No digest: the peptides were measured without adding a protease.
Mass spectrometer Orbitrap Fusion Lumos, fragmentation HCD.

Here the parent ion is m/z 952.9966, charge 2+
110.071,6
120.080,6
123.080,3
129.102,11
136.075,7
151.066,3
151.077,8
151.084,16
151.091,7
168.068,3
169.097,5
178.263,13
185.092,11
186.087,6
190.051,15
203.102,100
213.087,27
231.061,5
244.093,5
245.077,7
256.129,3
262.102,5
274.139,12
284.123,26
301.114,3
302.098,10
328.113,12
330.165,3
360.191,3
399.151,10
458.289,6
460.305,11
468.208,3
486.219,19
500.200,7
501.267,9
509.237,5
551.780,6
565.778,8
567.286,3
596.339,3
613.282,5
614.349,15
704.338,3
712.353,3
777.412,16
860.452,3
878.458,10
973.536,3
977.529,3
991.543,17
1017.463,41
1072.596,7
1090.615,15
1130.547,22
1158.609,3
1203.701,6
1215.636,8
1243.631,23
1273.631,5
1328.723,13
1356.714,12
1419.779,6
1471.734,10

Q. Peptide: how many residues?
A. Peptide length = 18 residues.

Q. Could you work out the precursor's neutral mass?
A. 1903.979 Da, where the mass equals 2 times (m/z − 1.00728).

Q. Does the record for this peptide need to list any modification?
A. No, none to report.

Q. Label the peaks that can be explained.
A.
203.102 → y2
274.139 → y3
486.219 → y5
501.267 → b5
614.349 → b6
777.412 → b7
878.458 → b8
991.543 → b9
1090.615 → b10
1203.701 → b11
1419.779 → b13
185.092 → y2-H2O
256.129 → y3-H2O
468.208 → y5-H2O
1273.631 → y12-H2O
596.339 → b6-H2O
860.452 → b8-H2O
973.536 → b9-H2O
1072.596 → b10-H2O
284.123 → int. PDA
328.113 → int. DPD
330.165 → int. LTD
399.151 → int. DPDA
136.075 → imm(Y)

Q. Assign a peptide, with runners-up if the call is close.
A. {"LDSGKLYTLVLTDPDAPS": "99%"}

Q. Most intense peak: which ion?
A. The peak at m/z 203.102 is y2: the last 2 residues (PS), charge 1+.